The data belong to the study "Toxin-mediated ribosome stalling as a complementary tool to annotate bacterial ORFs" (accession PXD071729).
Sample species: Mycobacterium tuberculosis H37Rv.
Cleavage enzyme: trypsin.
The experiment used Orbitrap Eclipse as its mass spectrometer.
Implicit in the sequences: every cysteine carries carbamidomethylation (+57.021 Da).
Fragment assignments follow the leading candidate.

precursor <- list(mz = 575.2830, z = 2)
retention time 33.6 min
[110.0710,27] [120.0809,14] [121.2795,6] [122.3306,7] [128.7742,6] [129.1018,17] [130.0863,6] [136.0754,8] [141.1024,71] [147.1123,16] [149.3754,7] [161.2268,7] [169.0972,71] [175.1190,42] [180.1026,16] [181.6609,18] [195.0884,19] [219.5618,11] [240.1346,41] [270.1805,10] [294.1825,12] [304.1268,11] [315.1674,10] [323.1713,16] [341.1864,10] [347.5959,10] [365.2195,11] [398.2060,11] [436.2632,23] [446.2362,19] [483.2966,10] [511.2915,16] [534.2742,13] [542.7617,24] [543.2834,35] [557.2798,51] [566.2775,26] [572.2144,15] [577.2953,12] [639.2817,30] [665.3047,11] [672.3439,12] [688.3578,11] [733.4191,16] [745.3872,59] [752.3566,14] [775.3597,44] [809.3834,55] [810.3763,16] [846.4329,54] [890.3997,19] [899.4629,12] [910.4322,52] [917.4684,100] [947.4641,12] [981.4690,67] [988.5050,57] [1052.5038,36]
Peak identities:
y1 +R 175.1190
y5 639.2817
y6 +L 752.3566
y7 +G 809.3834
y8 +T 910.4322
y9 +A 981.4690
y10 +A 1052.5038
b2 +PA 169.0972
b3 +A 240.1346
b4 +T 341.1864
b5 +G 398.2060
b6 +L 511.2915
y4-CH4SO 446.2362
y7-CH4SO 745.3872
y8-CH4SO 846.4329
y9-CH4SO 917.4684
y10-CH4SO 988.5050
b4-H2O 323.1713
a2 141.1024
a6 483.2966
precursor-CH4SO 2+ 543.2834
precursor-H2O 2+ 566.2775
Peptide: PAATGLESTM(+15.99)R
Conf.: 99%
Precursor error: +1.6 ppm
Matched intensity: 62%
Protein match: 3-oxoacyl-[acyl-carrier-protein] reductase [NADH] (fabG4, I6Y778)
Species: Mycobacterium tuberculosis
Neutral mass: 1148.551 Da
Residues whose order the peaks leave open: E7-M10